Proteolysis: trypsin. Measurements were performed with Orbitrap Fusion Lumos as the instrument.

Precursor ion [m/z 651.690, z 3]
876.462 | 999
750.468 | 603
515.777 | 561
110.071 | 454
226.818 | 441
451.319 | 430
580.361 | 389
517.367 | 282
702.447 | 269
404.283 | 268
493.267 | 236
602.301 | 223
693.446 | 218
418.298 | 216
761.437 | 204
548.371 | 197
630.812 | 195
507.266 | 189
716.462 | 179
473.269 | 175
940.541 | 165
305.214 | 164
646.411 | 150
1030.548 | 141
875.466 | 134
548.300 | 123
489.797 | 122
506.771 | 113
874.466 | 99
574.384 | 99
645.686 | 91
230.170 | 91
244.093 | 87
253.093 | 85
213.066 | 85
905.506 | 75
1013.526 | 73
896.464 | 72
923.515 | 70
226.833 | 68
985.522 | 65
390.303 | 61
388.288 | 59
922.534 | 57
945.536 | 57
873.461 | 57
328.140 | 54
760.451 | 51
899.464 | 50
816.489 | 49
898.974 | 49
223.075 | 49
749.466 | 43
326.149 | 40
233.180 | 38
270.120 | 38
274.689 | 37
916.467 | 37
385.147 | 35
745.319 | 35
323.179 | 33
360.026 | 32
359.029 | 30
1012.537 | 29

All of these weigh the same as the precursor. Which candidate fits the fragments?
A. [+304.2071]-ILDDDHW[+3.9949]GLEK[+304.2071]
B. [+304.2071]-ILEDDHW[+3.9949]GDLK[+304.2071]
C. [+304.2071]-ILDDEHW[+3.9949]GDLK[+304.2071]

A, namely [+304.2071]-ILDDDHW[+3.9949]GLEK[+304.2071].

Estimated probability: 0.90
Ion assignments: 876.46 = b5, 750.47 = y4, 110.07 = imm H, 451.32 = y1, 580.36 = y2, 602.30 = b7++, 693.45 = y3, 418.30 = b1, 761.44 = b4, 630.81 = b8++, 507.27 = b6++, 940.54 = y5, 305.21 = whole tag, 646.41 = b3, 645.69 = parent-H2O+++, 253.09 = internal DH, 1013.53 = b6, 923.52 = y5-NH3, 985.52 = a6, 390.30 = a1, 922.53 = y5-H2O, 328.14 = internal HW[+3.9949]